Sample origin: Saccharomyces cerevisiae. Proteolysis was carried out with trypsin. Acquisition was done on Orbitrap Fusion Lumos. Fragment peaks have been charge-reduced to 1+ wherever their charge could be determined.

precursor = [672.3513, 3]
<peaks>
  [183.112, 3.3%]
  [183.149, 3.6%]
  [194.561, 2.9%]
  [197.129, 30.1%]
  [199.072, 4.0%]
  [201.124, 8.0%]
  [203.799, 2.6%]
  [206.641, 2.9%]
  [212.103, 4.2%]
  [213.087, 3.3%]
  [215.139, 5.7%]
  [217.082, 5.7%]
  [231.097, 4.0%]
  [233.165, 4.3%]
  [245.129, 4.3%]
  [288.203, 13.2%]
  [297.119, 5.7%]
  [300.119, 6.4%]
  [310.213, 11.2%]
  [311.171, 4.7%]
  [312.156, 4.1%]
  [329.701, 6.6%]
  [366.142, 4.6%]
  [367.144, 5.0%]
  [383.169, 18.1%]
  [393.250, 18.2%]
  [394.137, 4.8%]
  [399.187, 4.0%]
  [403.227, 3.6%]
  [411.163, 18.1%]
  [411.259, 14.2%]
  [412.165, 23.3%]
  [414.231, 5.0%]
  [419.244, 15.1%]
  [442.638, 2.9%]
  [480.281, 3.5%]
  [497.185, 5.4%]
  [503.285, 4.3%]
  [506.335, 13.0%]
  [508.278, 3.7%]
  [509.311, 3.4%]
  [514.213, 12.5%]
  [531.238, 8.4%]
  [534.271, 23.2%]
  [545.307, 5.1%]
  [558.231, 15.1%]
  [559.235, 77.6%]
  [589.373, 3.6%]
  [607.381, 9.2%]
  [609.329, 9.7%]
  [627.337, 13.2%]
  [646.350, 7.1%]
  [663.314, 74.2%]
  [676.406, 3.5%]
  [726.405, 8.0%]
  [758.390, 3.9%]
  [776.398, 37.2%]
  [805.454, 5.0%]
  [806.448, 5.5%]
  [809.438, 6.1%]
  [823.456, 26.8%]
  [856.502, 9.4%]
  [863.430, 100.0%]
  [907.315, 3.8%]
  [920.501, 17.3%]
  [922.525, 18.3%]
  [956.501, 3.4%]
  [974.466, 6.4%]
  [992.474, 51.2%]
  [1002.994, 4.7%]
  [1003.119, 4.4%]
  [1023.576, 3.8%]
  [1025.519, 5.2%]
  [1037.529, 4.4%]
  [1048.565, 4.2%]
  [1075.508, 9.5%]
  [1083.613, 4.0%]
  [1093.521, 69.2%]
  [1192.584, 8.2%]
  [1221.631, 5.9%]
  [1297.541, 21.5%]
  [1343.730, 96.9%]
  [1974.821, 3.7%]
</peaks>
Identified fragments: y7 863.430 | y5 663.314 | y9 1093.521 | y8 992.474 | y6 776.398 | b2 197.129 | b8 823.456 | y4 534.271 | b9 922.525 | b4 393.250 | y3 419.244 | internal PVIT 411.259 | internal PVITSE 627.337 | y2 288.203 | b5 506.335 | internal PVI 310.213 | y9-H2O 1075.508 | b6 607.381 | y10 1192.584 | internal VT 201.124 | y8-H2O 974.466 | b12-H2O 1221.631 | internal IT 215.139 | internal SE 217.082 | b8-H2O 805.454 | internal TE 231.097 | internal SE-H2O 199.072 | y6-H2O 758.390 | b10 1023.576 | b6-H2O 589.373 | b7-H2O 676.406 | internal VT-H2O 183.112 | internal TE-H2O 213.087
Peptide call: PVPVITSEVTESLEDMIR (confidence 99%)
Modified residues: none
Monoisotopic mass: 2014.0293 Da
Share of listed intensity explained: 55%
Bond coverage: 13 of 17
Protein match: U3 small nucleolar RNA-associated protein MPP10 (MPP10, P47083)
Position in protein: 353-370
Protein's organism: Saccharomyces cerevisiae